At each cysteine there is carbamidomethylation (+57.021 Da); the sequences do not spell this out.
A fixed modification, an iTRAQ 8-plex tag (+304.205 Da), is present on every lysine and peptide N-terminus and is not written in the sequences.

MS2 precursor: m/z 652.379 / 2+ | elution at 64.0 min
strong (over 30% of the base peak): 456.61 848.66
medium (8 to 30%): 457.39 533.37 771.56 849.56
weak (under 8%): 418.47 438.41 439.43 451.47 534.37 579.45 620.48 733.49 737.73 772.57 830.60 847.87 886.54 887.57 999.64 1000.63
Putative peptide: LDSIDPALR (0.99)
Modified residues: only the fixed ones
Formula: C50[13C]7H98N15[15N]O18
Theoretical neutral mass: 1302.7450 Da
Backbone bonds with an ion: 3 of 8
Precursor neutral mass: 1302.743 Da
Ions assigned:
y4: 456.61
y7 +SID: 771.56
y8 +D: 886.54
b1 +L: 418.47
b2 +D: 533.37
b5 +SID: 848.66
y4-NH3: 439.43
b5-H2O: 830.60
b7-NH3: 999.64
b2 M+1: 534.37
y7 M+1: 772.57
b5 M+1: 849.56
y8 M+1: 887.57
b7-NH3 M+1: 1000.63

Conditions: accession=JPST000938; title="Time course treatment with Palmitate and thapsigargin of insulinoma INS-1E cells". Sampled organism(s): Rattus rattus. Recorded for this sample: material: INS-1E insulinoma cells; strain: INS-1E. Digested with trypsin. Measured on LTQ Orbitrap Velos (CID). Fragment m/z values are accurate only to about 0.5.